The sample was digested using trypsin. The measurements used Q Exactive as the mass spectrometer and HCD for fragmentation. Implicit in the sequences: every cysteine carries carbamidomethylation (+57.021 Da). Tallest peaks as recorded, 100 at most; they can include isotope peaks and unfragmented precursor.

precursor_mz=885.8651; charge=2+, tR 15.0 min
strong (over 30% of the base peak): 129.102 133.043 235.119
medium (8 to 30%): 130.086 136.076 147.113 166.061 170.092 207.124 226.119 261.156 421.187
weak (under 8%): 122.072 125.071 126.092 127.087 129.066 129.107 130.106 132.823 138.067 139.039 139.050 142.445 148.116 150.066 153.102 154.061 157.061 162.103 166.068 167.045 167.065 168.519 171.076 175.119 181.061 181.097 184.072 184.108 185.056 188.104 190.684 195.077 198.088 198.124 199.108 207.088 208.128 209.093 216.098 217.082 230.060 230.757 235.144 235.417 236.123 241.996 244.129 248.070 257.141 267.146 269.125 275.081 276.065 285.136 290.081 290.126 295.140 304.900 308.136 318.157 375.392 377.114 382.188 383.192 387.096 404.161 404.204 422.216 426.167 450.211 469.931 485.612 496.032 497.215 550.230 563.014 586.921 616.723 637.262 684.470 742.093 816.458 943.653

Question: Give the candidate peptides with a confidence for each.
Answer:
1) GGTPHFDYVCSECNK (very strong, 99%)

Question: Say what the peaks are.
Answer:
129.10	y1-H2O+
130.09	y1-NH3+
130.11	y1-H2O+ isotope
133.04	immonium C(cam)
136.08	immonium Y
147.11	y1+
148.12	y1+ isotope
188.10	a3+
198.09	b3-H2O+
216.10	b3+
244.13	y2-NH3+
261.16	y2+
295.14	b4-H2O+
377.11	int. CSE
382.19	int. PHF
404.16	y3-NH3+
421.19	y3+
422.22	a5+
426.17	int. FDY
450.21	b5+
497.22	int. PHFD
550.23	y4+
637.26	y5+